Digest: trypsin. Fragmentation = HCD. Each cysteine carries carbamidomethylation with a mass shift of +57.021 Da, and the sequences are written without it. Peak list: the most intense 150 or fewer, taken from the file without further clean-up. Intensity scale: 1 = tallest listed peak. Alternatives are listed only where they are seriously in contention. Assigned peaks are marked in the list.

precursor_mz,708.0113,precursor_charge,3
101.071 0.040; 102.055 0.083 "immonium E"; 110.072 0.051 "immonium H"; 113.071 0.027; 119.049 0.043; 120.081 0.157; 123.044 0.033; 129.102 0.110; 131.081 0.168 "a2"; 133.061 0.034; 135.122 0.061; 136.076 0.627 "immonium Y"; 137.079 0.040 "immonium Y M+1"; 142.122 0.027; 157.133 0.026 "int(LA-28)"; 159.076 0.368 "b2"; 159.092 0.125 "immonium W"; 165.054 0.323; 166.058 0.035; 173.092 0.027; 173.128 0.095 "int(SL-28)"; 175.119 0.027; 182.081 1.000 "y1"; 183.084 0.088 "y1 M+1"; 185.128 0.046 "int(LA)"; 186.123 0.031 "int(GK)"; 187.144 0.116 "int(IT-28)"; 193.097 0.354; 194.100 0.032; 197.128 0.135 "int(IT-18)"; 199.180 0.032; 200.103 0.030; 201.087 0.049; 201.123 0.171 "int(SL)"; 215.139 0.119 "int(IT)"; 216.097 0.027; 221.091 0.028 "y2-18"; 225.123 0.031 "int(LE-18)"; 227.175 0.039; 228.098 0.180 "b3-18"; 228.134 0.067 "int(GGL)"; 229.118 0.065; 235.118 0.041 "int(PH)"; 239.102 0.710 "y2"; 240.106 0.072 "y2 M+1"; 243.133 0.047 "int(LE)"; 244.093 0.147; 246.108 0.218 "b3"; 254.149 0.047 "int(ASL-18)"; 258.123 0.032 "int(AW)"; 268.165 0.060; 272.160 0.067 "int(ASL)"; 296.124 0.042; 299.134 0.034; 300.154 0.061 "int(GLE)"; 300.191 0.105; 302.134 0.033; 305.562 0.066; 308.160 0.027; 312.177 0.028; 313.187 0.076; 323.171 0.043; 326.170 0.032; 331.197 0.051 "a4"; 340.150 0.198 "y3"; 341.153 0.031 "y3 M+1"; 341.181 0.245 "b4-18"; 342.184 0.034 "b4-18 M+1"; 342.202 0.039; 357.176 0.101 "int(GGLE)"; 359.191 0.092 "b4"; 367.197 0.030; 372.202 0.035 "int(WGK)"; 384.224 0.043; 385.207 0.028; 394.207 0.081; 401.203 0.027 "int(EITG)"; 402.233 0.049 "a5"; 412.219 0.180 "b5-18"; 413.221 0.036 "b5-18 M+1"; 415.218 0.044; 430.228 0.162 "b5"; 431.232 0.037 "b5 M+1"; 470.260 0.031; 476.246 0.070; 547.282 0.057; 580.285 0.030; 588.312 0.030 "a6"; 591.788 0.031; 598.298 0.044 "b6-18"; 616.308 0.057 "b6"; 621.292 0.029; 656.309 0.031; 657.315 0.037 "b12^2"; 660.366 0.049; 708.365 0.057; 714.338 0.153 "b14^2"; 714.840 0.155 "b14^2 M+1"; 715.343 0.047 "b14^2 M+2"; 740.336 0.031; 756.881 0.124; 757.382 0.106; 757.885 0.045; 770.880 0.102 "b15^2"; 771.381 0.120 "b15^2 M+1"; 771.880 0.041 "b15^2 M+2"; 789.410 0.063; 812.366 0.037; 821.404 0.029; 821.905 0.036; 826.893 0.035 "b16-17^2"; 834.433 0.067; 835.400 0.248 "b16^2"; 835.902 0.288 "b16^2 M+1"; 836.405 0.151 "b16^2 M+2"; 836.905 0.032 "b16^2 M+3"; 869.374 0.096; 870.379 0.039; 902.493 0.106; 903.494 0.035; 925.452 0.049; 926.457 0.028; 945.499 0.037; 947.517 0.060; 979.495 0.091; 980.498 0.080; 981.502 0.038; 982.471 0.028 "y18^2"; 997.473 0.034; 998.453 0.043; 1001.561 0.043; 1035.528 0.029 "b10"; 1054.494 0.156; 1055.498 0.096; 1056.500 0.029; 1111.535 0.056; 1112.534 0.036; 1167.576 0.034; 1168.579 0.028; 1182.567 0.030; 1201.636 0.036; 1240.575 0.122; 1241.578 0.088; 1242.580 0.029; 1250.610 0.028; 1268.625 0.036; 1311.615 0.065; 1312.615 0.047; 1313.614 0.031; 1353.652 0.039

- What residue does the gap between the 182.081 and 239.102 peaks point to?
  A difference of 57.021 is observed; it matches glycine (G), residue mass 57.021.

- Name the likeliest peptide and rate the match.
  SASLAWGKPHYDGGLEITGY (confidence 0.99)

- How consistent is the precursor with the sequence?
  With a calculated m/z of 708.0128, the error comes to -2.2 ppm.

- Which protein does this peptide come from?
  Titin (Ttn, A2ASS6), residues 22477 to 22496.

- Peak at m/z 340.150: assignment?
  mz=340.150; ion=y3; description=the last 3 residues (TGY), charge 1+

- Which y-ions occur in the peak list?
  y1, y2, y3 and y18.